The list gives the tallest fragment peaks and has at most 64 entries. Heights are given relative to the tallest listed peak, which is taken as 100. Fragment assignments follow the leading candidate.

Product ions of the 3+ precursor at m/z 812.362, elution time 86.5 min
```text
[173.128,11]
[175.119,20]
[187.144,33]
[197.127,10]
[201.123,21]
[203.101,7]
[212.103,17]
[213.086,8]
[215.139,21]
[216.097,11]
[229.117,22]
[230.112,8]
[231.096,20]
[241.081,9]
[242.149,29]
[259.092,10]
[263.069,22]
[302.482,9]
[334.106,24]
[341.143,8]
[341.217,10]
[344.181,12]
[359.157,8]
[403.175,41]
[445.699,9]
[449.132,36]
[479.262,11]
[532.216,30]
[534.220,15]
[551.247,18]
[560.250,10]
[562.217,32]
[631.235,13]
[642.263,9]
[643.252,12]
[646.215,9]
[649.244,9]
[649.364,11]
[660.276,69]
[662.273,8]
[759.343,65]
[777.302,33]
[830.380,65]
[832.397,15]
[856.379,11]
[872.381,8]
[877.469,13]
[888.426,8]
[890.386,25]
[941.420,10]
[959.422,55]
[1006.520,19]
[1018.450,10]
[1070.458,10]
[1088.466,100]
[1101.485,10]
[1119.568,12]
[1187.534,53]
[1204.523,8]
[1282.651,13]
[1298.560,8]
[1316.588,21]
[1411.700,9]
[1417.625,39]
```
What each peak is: 175.119 is y1 +R; 403.175 is y2 +C[Nethylmaleimide]; 532.216 is y3 +E; 660.276 is y4 +Q; 759.343 is y5 +V; 830.380 is y6 +A; 959.422 is y7 +E; 1088.466 is y8 +E; 1187.534 is y9 +V; 1316.588 is y10 +E; 1417.625 is y11 +T; 263.069 is b2 +M[Oxidation]D; 334.106 is b3 +A; 449.132 is b4 +D; 562.217 is b5 +L; 649.244 is b6 +S; 777.302 is b7 +Q; 890.386 is b8 +L; 1018.450 is b9 +Q; 642.263 is y4-H2O; 643.252 is y4-NH3; 941.420 is y7-H2O; 1070.458 is y8-H2O; 1298.560 is y10-H2O; 631.235 is b6-H2O; 872.381 is b8-H2O; 1101.485 is b10-H2O; 534.220 is a5; 173.128 is int LS-CO; 201.123 is int LS; 203.101 is int TE-CO; 212.103 is int QT-H2O; 213.086 is int TE-H2O; 216.097 is int SQ; 229.117 is int DL; 230.112 is int QT; 231.096 is int TE; 241.081 is int EE-H2O; 242.149 is int QL; 259.092 is int EE; 341.143 is int QTE-H2O; 359.157 is int QTE
Top candidate: M[Oxidation]DADLSQLQTEVEEAVQEC[Nethylmaleimide]R [secure]
Chemical formula: C98H159N27O41S2
Calculated monoisotopic mass: 2434.0628 Da
Bonds covered: 18 of 19
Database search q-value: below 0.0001
Neutral mass: 2434.064 Da

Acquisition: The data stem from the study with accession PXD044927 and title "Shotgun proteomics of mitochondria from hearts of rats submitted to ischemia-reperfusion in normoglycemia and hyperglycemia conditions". Species of origin: Rattus norvegicus. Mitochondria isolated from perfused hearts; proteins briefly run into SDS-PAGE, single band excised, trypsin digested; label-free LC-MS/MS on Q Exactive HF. Experimental condition: material: cardiac mitochondria; treatment: ex vivo ischemia-reperfusion; medium: hyperglycemic Krebs-Henseleit buffer. Enzyme: trypsin. The mass spectrometer used for acquisition was Q Exactive HF.